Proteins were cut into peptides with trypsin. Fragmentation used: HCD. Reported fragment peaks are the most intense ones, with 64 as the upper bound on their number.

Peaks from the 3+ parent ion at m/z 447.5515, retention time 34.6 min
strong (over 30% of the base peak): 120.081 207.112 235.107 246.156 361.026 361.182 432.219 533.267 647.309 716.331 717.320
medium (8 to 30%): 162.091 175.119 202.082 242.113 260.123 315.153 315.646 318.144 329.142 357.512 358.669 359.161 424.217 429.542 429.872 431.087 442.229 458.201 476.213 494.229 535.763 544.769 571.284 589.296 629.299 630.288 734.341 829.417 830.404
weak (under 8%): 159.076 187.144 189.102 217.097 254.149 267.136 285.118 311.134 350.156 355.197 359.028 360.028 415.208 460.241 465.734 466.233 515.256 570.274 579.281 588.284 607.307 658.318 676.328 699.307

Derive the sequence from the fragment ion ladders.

Precursor record: m/z 447.5515 | charge 3+ | neutral mass 1339.633 Da.

y series | from C-terminus | start H2O + H+ (19.018):
y1 175.119: +156.101 = R
y2 246.156: +71.037 = A
y3 361.182: +115.026 = D
y4 432.219: +71.037 = A
y5 533.267: +101.048 = T
y6 647.309: +114.042 = N
y7 734.341: +87.032 = S
From the end of the y ladder to the whole peptide (MH+): 606.30 = an open gap

b ladder as read from the N-terminus, with a proton (1.007) as the base:
b2 235.107: +234.100 = tentatively A + Y, or F + S, or H + P, order unknown
b ion 494.229: +259.122 = tentatively K + M, order unknown
b ion 607.307: +113.078 = L/I

What the steps support is [234.100 Da][259.122 Da]LSNTADAR; they leave the rest open. L is written for L/I.

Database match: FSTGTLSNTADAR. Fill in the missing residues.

234.100 = FS (calculated 234.100)
259.122 = TGT (calculated 259.117)
The whole peptide comes to 1339.637 Da, against 1339.633 measured.

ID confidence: 0.99
Annotation: 120.081 immonium F; 159.076 internal TG; 175.119 y1; 202.082 internal SN; 207.112 a2; 217.097 b2-H2O; 235.107 b2; 242.113 internal TGT-H2O; 246.156 y2; 260.123 internal TGT; 267.136 y5 2+; 315.153 y6-H2O 2+; 315.646 y6-NH3 2+; 318.144 b3-H2O; 358.669 y7-H2O 2+; 359.161 y7-NH3 2+; 361.182 y3; 415.208 y8-H2O 2+; 424.217 y8 2+; 432.219 y4; 465.734 y9-H2O 2+; 466.233 y9-H2O 2+ isotope; 476.213 b5-H2O; 494.229 b5; 515.256 y5-H2O; 533.267 y5; 544.769 y11-H2O 2+; 588.284 y12-H2O 2+; 589.296 b6-H2O; 607.307 b6; 629.299 y6-H2O; 630.288 y6-NH3; 647.309 y6; 676.328 b7-H2O; 716.331 y7-H2O; 717.320 y7-NH3; 734.341 y7; 829.417 y8-H2O; 830.404 y8-NH3